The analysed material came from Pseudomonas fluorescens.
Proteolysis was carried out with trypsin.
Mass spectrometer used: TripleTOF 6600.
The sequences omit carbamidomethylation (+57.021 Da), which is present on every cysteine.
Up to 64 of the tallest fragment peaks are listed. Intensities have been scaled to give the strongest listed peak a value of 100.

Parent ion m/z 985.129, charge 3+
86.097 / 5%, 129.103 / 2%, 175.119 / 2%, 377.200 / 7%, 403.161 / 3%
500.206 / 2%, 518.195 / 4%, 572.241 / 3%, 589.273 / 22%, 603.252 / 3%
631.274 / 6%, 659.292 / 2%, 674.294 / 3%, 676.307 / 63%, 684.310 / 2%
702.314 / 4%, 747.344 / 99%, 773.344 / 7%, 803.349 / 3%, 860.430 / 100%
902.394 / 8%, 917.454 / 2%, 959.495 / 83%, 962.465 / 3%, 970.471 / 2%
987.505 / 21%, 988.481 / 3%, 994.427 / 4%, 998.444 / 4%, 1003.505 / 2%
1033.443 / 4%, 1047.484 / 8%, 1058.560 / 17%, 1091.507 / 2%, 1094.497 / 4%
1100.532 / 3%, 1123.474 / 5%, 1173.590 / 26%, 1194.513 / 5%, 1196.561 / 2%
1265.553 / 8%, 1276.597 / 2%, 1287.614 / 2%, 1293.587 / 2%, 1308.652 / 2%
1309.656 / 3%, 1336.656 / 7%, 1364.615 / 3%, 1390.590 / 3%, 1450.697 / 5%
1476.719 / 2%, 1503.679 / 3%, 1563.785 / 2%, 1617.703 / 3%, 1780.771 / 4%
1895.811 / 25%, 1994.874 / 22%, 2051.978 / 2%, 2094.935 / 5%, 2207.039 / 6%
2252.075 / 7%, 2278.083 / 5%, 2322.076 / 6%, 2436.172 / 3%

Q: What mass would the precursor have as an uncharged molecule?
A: First m/z − 1.00728, then × 3: 2952.365 Da.

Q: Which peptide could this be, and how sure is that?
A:
- VGMDDLAAEMKGGDLNYDVVIASPDAMR (confidence 99%)

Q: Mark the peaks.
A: 860.430 [y8] | 747.344 [y7] | 959.495 [y9] | 676.307 [y6] | 1173.590 [y11] | 1895.811 [b18] | 589.273 [y5] | 1994.874 [b19] | 1058.560 [y10] | 1047.484 [b20^2] | 902.394 [b9] | 773.344 [b8] | 2252.075 [y21] | 377.200 [y3] | 1336.656 [y12] | 2207.039 [b21] | 631.274 [b6] | 86.097 [immonium L/I] | 1450.697 [y13] | 2278.083 [b22] | 1033.443 [b10] | 1780.771 [b17] | 518.195 [b5] | 702.314 [b7] | 1503.679 [b15] | 1390.590 [b14] | 1617.703 [b16] | 403.161 [b4] | 572.241 [y5-17] | 2436.172 [y23] | 2051.978 [y19] | 129.103 [a2] | 175.119 [y1] | 1563.785 [y14] | 659.292 [y6-17] | 684.310 [b7-18]

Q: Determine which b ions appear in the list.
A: b4, b5, b6, b7, b8, b9, b10, b14, b15, b16, b17, b18, b19, b20, b21 and b22.

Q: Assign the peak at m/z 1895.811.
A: m/z 1895.811 is labelled b18, which refers to the first 18 residues (VGMDDLAAEMKGGDLNYD), charge 1+.